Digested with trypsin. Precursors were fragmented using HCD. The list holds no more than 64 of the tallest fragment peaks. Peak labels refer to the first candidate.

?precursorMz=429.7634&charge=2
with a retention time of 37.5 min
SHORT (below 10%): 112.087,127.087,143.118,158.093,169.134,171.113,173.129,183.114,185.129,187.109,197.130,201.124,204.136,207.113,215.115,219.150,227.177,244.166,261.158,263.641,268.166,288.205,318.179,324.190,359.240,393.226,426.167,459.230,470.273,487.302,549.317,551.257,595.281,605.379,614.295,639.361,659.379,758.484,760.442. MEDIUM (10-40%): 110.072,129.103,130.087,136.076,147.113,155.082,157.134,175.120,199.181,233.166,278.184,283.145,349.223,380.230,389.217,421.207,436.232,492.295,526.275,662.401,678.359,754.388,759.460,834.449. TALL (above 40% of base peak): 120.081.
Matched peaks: 175.120: y1; 393.226: y3; 492.295: y4; 605.379: y5; 662.401: y6; 759.460: y7; 380.230: y7²⁺; 197.130: b2; 158.093: y1-NH3; 349.223: b4-H2O; 169.134: a2; 268.166: internal PGI; 112.087: immonium R-NH3; 120.081: immonium F
Match: VPGIVFAR - 0.99
Modifications: none
Molecular formula: C41H67N11O9
Monoisotopic mass: 857.5123 Da
Error: -0.1 ppm
Backbone bonds with an ion: 6 of 7
Neutral mass: 857.512 Da
Residues whose order the peaks leave open: F6-A7